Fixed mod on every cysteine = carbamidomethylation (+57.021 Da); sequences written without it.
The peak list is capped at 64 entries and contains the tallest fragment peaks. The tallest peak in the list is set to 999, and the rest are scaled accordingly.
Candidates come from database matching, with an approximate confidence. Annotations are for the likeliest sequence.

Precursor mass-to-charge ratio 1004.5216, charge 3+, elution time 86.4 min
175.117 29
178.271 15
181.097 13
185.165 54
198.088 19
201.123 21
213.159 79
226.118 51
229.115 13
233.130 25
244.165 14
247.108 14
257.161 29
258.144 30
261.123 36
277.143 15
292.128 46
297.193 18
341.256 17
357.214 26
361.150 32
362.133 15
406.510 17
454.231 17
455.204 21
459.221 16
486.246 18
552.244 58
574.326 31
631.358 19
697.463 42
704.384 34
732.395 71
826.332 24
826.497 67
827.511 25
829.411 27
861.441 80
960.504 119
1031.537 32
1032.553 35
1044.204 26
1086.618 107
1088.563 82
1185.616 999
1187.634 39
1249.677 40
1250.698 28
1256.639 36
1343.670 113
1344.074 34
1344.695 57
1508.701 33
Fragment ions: 175.117 (y1), 185.165 (int. LV-CO), 201.123 (int. SI), 213.159 (int. LV), 226.118 (int. APG), 229.115 (int. VE), 258.144 (int. GSI), 261.123 (int. PY), 292.128 (int. YQ), 341.256 (b3), 552.244 (int. PYYQ), 631.358 (y6), 697.463 (b7), 732.395 (y7), 826.497 (b8), 861.441 (y8), 960.504 (y9), 1031.537 (y10), 1086.618 (b10), 1088.563 (y11), 1185.616 (y12), 1249.677 (b11), 1256.639 (y13), 1343.670 (y14)
Peptide candidates:
1. KLVGSIVEPYYQYQSAPGAVETNSAALR, 99%
Molecular formula: C135H211N35O43
Calculated mass: 3010.5400 Da
Cleavages seen: 15 of 27
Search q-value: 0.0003
Measured neutral mass: 3010.543 Da

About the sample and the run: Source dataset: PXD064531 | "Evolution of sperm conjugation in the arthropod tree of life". Recorded for this sample: organism: Cuerna striata; material: spermatostyles (pooled from several males); extract: SDS-PAGE gel slice, in-gel tryptic digest; fraction: gel slice 3. Protease used: trypsin. Instrument = Orbitrap Fusion Lumos.